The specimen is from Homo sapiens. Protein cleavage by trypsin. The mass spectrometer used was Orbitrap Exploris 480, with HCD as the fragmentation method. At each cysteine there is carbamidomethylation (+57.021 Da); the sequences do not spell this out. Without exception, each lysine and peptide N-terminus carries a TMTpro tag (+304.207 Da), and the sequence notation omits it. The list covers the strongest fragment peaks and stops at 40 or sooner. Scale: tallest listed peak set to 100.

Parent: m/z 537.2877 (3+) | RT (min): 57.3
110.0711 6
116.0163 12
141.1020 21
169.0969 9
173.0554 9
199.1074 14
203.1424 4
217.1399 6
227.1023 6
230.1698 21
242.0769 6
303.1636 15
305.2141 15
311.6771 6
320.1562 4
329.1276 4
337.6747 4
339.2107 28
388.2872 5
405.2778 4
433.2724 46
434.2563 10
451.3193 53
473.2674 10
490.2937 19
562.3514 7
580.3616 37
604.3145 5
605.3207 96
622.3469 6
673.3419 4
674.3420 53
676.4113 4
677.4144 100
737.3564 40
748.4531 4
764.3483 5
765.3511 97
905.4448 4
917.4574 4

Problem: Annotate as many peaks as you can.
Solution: [(451.32, "y1"), (580.36, "y2"), (677.41, "y3"), (339.21, "y3^2+"), (748.45, "y4"), (433.27, "b1"), (490.29, "b2"), (605.32, "b3"), (765.35, "b4"), (562.35, "y2-H2O"), (473.27, "b2-NH3"), (405.28, "a1"), (737.36, "a4"), (141.10, "int PA-CO"), (169.10, "int PA"), (173.06, "int GD"), (199.11, "int PE-CO"), (227.10, "int PE"), (329.13, "int CPA"), (305.21, "whole tag")]

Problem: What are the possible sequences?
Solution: QGDCPAPEK
Confidence: very strong, 99%

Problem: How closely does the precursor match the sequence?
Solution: Error in ppm: -0.9 (calculated m/z 537.2882).

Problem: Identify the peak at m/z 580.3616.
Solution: The signal at m/z 580.3616 corresponds to y2, namely the last 2 residues (EK), charge 1+.